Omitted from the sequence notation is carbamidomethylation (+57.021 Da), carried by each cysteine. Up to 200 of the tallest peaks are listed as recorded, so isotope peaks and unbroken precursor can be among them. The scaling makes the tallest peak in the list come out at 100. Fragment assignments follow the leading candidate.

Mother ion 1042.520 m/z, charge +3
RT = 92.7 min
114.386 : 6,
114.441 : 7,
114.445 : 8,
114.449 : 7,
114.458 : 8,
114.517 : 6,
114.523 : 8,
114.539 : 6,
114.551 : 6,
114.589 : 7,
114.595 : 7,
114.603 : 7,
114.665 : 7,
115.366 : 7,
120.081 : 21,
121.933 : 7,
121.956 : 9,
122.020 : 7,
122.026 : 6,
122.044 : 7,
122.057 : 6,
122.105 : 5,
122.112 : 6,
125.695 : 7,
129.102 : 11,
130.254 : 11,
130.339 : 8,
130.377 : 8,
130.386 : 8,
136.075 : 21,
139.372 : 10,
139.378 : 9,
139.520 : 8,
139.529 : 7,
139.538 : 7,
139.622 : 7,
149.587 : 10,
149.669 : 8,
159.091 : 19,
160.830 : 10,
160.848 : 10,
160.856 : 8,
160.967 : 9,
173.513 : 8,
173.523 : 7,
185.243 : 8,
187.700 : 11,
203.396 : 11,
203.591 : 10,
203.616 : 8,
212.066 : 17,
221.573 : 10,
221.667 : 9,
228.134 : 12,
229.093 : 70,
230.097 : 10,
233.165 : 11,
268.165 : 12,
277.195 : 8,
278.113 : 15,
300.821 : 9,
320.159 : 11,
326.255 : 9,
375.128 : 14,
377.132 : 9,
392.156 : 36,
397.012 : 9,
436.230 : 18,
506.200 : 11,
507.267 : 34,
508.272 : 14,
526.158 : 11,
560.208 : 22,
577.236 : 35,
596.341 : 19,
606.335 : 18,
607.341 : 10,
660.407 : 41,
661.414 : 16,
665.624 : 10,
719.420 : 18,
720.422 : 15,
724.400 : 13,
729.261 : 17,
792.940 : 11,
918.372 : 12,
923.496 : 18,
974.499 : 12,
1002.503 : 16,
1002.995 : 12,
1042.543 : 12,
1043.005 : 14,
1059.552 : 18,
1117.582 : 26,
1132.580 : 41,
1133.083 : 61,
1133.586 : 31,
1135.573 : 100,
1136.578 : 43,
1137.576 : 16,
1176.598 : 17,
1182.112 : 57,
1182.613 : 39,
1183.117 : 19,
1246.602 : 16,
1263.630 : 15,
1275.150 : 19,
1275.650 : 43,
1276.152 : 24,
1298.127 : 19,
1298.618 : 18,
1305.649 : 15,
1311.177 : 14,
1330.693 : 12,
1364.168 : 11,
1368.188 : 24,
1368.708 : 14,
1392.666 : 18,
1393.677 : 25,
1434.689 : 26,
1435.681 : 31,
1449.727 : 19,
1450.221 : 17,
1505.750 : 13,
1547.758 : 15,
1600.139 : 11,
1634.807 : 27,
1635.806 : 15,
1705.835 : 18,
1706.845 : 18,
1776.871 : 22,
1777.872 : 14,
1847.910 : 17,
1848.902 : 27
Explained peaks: y5 (596.341); y6 (724.400); y8 (923.496); y10 (1135.573); y11 (1263.630); y12 (1392.666); y13 (1505.750); y14 (1634.807); y15 (1705.835); y16 (1776.871); y17 (1847.910); y19 2+ (1002.503); y21 2+ (1132.580); y22 2+ (1182.112); y23 2+ (1275.150); b2 (229.093); b3 (392.156); b4 (506.200); b5 (577.236); y1-H2O (129.102); y11-NH3 (1246.602); b2-NH3 (212.066); b3-NH3 (375.128); b5-NH3 (560.208); internal-GVA (228.134); internal-NY (278.113); imm(F) (120.081); imm(Y) (136.075); imm(W) (159.091); b2 M+1 (230.097); y21 2+ M+1 (1133.083); y21 2+ M+2 (1133.586); y10 M+1 (1136.578); y10 M+2 (1137.576); y22 2+ M+1 (1182.613); y22 2+ M+2 (1183.117); y23 2+ M+1 (1275.650); y23 2+ M+2 (1276.152); y12 M+1 (1393.677); y14 M+1 (1635.806); y15 M+1 (1706.845); y16 M+1 (1777.872); y17 M+1 (1848.902)
ID: NNYNAWVFIGVAAAELEQPDQAQSAYKK
Confidence in the match: almost certain, 99%
Competing matches: -
PTMs: none
Elemental formula: C141H209N37O44
Calculated mass: 3124.5254 Da
Intensity explained: 51%
Bonds covered: 18 of 27
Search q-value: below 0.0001
From protein: Superkiller complex protein 3 (SKIC3, Q6PGP7)
Species: Homo sapiens
Neutral mass: 3124.538 Da

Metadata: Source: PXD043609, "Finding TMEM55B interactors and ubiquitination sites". Sampled organism(s): Homo sapiens. Conditions of this sample: strain: U2OS; material: cells; genotype: overexpression of TMEM55B-GFP; extract: GFP immunoprecipitation, gel bands. Digestion of the proteins employed trypsin. The mass spectrometer used was Orbitrap Fusion Lumos, with HCD as the fragmentation method.